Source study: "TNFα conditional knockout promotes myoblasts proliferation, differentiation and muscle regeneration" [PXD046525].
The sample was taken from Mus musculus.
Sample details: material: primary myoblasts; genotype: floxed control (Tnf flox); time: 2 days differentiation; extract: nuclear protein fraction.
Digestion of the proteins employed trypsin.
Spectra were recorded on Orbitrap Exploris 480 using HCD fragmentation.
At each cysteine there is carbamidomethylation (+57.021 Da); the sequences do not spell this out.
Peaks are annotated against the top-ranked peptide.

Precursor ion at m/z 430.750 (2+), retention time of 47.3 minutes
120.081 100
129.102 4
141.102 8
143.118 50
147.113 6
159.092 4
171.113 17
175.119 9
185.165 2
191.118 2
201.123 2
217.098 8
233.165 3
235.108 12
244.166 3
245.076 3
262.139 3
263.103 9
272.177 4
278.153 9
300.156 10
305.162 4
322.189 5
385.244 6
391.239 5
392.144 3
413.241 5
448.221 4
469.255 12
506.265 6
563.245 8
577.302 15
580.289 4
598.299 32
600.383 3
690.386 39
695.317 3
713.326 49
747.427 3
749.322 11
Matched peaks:
a2: 143.118
y6: 690.386
b2: 171.113
y5: 577.302
internal LAD: 300.156
y2: 278.153
y1: 147.113
y4: 506.265
internal LADI: 413.241
y3: 391.239
y1-H2O: 129.102
Rank 1: AVLADIMK (very strong, 99%)
Calculated monoisotopic mass: 859.4837 Da
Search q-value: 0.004
Protein: Actin-related protein 2 (Actr2, P61161)
Protein positions: 359-366
Precursor neutral mass: 859.485 Da
Peptide ends: one end was not made by the enzyme